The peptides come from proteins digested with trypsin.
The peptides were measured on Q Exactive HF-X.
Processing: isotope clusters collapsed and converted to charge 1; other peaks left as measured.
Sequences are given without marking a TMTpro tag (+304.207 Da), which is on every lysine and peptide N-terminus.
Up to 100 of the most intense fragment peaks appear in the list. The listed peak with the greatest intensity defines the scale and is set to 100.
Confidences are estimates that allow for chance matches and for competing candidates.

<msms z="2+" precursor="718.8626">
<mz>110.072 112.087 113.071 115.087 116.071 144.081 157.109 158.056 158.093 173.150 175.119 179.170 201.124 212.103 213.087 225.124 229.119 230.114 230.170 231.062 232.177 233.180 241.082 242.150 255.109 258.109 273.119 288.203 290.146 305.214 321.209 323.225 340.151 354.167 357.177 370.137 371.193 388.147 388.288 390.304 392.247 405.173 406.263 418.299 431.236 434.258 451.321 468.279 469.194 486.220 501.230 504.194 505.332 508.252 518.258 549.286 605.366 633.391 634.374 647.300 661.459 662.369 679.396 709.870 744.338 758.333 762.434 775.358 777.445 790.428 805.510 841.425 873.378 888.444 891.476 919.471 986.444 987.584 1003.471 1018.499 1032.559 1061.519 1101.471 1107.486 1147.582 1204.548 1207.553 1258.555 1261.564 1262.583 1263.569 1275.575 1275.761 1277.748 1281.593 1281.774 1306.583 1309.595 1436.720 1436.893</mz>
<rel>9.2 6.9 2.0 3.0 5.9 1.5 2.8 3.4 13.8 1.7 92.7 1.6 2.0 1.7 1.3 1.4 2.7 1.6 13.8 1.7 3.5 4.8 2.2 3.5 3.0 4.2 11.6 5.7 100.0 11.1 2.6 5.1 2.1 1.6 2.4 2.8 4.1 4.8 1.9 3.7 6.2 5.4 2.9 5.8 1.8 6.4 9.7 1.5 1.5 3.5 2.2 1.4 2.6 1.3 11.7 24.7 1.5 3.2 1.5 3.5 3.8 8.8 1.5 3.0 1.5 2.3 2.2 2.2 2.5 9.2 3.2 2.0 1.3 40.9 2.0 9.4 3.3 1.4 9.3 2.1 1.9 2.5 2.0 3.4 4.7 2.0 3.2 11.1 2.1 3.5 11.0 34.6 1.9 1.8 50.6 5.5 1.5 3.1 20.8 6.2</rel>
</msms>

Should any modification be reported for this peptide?
Yes, modified as follows: deamidation on N7.

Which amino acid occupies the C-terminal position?
Arginine, symbol R.

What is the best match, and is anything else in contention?
EDLQELN(deam)DR
Reliability: 99%
Other possibilities: nothing close

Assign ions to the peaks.
* 290.146 = y2
* 175.119 = y1
* 888.444 = y7
* 549.286 = b2
* 1436.720 = prec
* 158.093 = y1-NH3
* 518.258 = y4
* 273.119 = y2-NH3
* 305.214 = tag ion
* 919.471 = b5
* 1003.471 = y8
* 790.428 = b4
* 662.369 = b3
* 112.087 = Imm-R-NH3
* 434.258 = b1
* 405.173 = y3
* 388.147 = y3-NH3
* 1147.582 = b7
* 258.109 = int QE
* 371.193 = int LQE
* 486.220 = int DLQE
* 242.150 = int LQ
* 647.300 = y5
* 986.444 = y8-NH3
* 406.263 = a1
* 157.109 = y1-H2O
* 229.119 = int DL
* 357.177 = int DLQ
* 758.333 = y6-NH3
* 501.230 = y4-NH3
* 775.358 = y6
* 762.434 = a4
* 891.476 = a5
* 201.124 = int DL-CO
* 1032.559 = b6
* 231.062 = int N(deam)D
* 230.114 = int QE-CO
* 634.374 = a3

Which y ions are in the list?
y1, y2, y3, y4, y5, y6, y7 and y8.

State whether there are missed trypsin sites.
None were missed.

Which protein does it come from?
Prelamin-A/C (LMNA, P02545), residues 33 to 41.